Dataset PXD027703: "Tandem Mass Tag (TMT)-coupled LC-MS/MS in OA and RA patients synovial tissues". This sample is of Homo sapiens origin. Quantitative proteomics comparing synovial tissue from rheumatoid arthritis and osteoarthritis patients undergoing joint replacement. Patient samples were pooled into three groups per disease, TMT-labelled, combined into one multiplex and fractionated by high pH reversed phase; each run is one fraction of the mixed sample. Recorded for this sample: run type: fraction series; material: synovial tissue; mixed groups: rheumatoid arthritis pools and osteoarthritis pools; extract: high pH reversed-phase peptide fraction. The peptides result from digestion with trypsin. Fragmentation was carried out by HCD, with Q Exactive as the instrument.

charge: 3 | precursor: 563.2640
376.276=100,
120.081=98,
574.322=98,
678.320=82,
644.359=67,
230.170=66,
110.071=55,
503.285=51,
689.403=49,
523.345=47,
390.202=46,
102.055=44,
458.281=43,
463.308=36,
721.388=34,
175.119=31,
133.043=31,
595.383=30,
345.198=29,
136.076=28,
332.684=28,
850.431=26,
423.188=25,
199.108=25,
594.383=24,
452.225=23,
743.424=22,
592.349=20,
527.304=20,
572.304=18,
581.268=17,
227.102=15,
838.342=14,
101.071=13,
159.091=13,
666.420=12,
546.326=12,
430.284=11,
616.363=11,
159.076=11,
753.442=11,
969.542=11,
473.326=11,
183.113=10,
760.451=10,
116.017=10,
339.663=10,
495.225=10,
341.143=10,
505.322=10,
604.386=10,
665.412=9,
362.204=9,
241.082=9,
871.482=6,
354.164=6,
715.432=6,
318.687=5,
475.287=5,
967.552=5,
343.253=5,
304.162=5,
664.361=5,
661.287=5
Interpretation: [TMT6plex]-C[Carbamidomethyl]LAFEC[Carbamidomethyl]PENYR (prob. 0.99)
Formula: C70[13C]4H111N18[15N]O22S2
Share of listed intensity explained: 45%
Bond coverage: 9 of 10
Observed mass: 1686.770 Da
Order taken from the database: N9-Y10
Annotation: 175.12 is y1, 452.23 is y3, 581.27 is y4, 678.32 is y5, 339.66 is y5++, 390.20 is b1, 503.29 is b2, 574.32 is b3, 721.39 is b4, 850.43 is b5, 661.29 is y5-NH3, 362.20 is a1, 475.29 is a2, 546.33 is a3, 341.14 is PEN internal, 102.06 is imm E, 120.08 is imm F, 133.04 is imm C(cam), 136.08 is imm Y, 230.17 is whole tag
Likely also present: [TMT6plex]-DIWVQEPESK[TMT6plex] [z=3] - 376.28 is y1, 458.28 is b2, 463.31 is y2, 592.35 is y3, 644.36 is b3, 689.40 is y4, 743.42 is b4, 871.48 is b5